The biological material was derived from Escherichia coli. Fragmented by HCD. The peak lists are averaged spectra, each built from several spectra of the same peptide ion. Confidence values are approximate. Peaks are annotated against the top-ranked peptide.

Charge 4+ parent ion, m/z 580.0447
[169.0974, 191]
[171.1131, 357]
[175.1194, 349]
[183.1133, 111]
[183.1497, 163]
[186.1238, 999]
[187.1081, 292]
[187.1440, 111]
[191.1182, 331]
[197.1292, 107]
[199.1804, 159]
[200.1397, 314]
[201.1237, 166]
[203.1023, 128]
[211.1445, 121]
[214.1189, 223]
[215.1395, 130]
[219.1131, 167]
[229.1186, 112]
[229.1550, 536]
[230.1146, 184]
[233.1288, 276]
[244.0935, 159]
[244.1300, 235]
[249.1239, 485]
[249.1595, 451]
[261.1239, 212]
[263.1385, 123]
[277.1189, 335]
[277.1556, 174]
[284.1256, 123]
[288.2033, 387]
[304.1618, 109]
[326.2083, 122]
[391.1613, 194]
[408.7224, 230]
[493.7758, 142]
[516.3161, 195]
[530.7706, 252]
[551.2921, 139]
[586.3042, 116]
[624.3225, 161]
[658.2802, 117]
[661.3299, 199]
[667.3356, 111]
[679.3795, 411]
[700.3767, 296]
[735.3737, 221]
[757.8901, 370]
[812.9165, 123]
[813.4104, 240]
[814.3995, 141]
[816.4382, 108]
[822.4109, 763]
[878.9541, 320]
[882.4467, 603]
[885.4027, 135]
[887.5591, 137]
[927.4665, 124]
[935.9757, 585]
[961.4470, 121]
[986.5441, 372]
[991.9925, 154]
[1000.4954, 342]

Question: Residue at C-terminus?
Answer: Residue: arginine (R).

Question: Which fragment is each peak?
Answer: 175.1194: y1 | 288.2033: y2 | 516.3161: y4 | 679.3795: y5 | 816.4382: y6 | 408.7224: y6++ | 986.5441: y8 | 493.7758: y8++ | 551.2921: y9++ | 700.3767: y12++ | 757.8901: y13++ | 822.4109: y14++ | 878.9541: y15++ | 586.3042: y15+++ | 935.9757: y16++ | 624.3225: y16+++ | 1000.4954: y17++ | 667.3356: y17+++ | 171.1131: b2 | 813.4104: y14-H2O++ | 927.4665: y16-NH3++ | 991.9925: y17-NH3++ | 391.1613: int FEN

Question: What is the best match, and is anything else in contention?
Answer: VAFENIEDAARN(deam)GLHYVELR, 99%

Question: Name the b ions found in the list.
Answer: b2.

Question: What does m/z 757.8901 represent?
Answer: m/z 757.8901 = y13++; the last 13 residues (DAARNGLHYVELR), charge 2+.

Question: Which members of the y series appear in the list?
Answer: y1, y2, y4, y5, y6, y8, y9, y12, y13, y14, y15, y16 and y17.